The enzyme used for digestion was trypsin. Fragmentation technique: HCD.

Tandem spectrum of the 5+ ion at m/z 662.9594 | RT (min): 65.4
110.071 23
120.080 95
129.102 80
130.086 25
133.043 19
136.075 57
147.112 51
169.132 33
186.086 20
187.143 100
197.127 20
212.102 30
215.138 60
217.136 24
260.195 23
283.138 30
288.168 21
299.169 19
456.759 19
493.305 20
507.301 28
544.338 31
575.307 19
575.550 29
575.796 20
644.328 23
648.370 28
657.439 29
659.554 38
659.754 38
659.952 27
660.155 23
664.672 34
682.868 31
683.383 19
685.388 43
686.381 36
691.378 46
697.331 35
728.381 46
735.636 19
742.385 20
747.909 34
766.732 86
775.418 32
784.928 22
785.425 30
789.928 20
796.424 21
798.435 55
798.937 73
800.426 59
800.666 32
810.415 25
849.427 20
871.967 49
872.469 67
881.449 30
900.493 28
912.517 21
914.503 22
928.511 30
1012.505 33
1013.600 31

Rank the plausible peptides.
ITINKDTKVPNAC[Carbamidomethyl]LFTINKEDHTLGNIIK
Probability: 0.99

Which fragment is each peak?
110.071 Imm-H, 120.080 Imm-F, 129.102 y1-H2O+, 130.086 y1-NH3+, 133.043 Imm-C(cam), 147.112 y1+, 186.086 internal NA, 187.143 y3++, 197.127 b2-H2O+, 212.102 internal PN, 215.138 b2+, 260.195 y2+, 283.138 internal PNA, 507.301 b9++, 544.338 y5+, 648.370 b12++, 657.439 y6+, 659.554 p-NH3^5, 659.754 p-NH3^5 M+1, 659.952 p-NH3^5 M+2, 660.155 p-NH3^5 M+3, 682.868 y12-NH3++, 685.388 b6+, 691.378 y12++, 728.381 b13++, 747.909 y13++, 766.732 y20+++, 784.928 b14++, 785.425 b14++ M+1, 789.928 y14-NH3++, 798.435 y14++, 798.937 y14++ M+1, 871.967 y15++, 872.469 y15++ M+1, 928.511 y16++, 1013.600 b9+

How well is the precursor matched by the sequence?
The deviation from the calculated m/z of 662.9624 is -4.5 ppm.

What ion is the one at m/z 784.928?
That's b14++ at m/z 784.928, in other words the first 14 residues (ITINKDTKVPNACL), charge 2+.